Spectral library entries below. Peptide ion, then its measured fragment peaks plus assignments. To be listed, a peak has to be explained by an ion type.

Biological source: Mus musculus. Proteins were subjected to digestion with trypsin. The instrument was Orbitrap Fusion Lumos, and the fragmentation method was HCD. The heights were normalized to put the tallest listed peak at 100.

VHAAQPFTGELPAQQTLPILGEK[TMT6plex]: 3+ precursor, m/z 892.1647
120.0805 5 Imm-F
169.0968 4 int(PA)
183.1488 14 int(LP-28)
211.1438 8 int(LP)
215.1385 4 int(TL)
217.1333 5 int(PF-28)
230.1697 31 cleaved tag
237.1341 12 b2
245.1283 4 int(PF)
257.1244 4 int(QQ)
288.1190 4 int(TGE)
297.1553 18 int(AQP)
308.1716 11 b3
376.2753 29 y1
379.2088 7 b4
425.2136 7 int(PAQQ)
443.2857 15 y6(2+)
505.3179 9 y2
507.2668 25 b5
532.2406 6 int(PFTGE)
562.3393 49 y3
645.3236 6 int(PFTGEL)
675.4231 40 y4
788.5084 9 y5
852.4341 6 b8
885.5596 100 y6
909.4547 5 b9
998.6448 6 y7
1010.5015 4 a10
1038.4995 20 b10
1099.6908 6 y8
1123.5909 4 a11
1124.5922 4 a11 13C
1151.5829 21 b11
1319.6782 4 b13
Confidence in the match: 99%

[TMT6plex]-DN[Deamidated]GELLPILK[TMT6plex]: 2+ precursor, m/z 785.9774
183.1489 14 int(LP-28)
211.1443 10 int(LP)
230.1699 65 cleaved tag
300.1551 6 int(GEL)
345.1970 27 b1
376.2756 70 y1
460.2242 100 b2
489.3598 37 y2
602.4438 5 y3
618.2945 7 a4
646.2881 21 b4
699.4965 86 y4
731.3766 13 a5
759.3723 35 b5
812.5792 9 y5
844.4596 14 a6
872.4553 37 b6
925.6622 5 y6
1082.5920 8 b8
1111.7280 44 y8
1195.6772 6 b9
1226.7555 5 y9
Confidence in the match: 99%

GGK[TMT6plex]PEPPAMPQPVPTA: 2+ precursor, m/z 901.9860
191.1026 20 y2
230.1701 35 cleaved tag
266.1499 10 int(PPA)
270.1449 9 y3-18
288.1554 100 y3
323.1712 10 int(PQP)
324.1554 6 int(PEP)
397.1904 19 int(PPAM)
422.2397 15 int(PQPV)
444.3134 11 a3
472.3082 49 b3
482.2771 5 b8(2+)
484.2766 5 y5
547.7979 19 b9(2+)
569.3612 9 b4
596.3253 6 b10(2+)
596.8246 6 b10(2+) 13C
622.3014 12 int(PPAMPQ)
670.4084 17 a5
698.4033 69 b5
795.4570 11 b6
935.5493 11 a8
936.5538 11 a8 13C
963.5446 25 b8
964.5483 29 b8 13C
1066.5912 15 a9
1076.5768 5 b9-18
1077.5782 6 b9-18 13C
1094.5865 68 b9
1319.6993 7 b11
Confidence in the match: 99%

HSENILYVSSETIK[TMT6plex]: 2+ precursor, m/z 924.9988
136.0756 5 Imm-Y
197.1033 10 a2
207.0877 8 b2-18
217.0819 8 int(SE)
225.0981 66 b2
230.1701 46 cleaved tag
244.0925 7 int(EN)
331.1248 17 int(SEN)
336.1307 10 b3-18
341.2188 6 int(NIL)
354.1410 16 b3
357.1771 6 int(ENI)
376.2760 87 y1
440.1891 10 a4
444.2092 17 int(SENI)
450.1734 13 b4-18
451.1574 9 b4-17
468.1840 52 b4
489.3601 31 y2
553.2733 58 a5
563.2575 13 b5-18
564.2408 9 b5-17
581.2681 53 b5
590.4079 47 y3
666.3575 12 a6
676.3417 11 b6-18
677.3249 6 b6-17
694.3524 23 b6
701.4393 5 y4-18
719.4502 19 y4
806.4821 38 y5
829.4205 7 a7
839.4052 7 b7-18
857.4158 16 b7
875.5034 9 y6-18
893.5141 100 y6
956.4833 6 b8
974.5725 7 y7-18
992.5826 80 y7
1137.6381 10 y8-18
1155.6455 80 y8
1268.7294 59 y9
1381.8135 9 y10
1495.8555 9 y11
1624.9022 7 y12
1711.9304 6 y13
Confidence in the match: 99%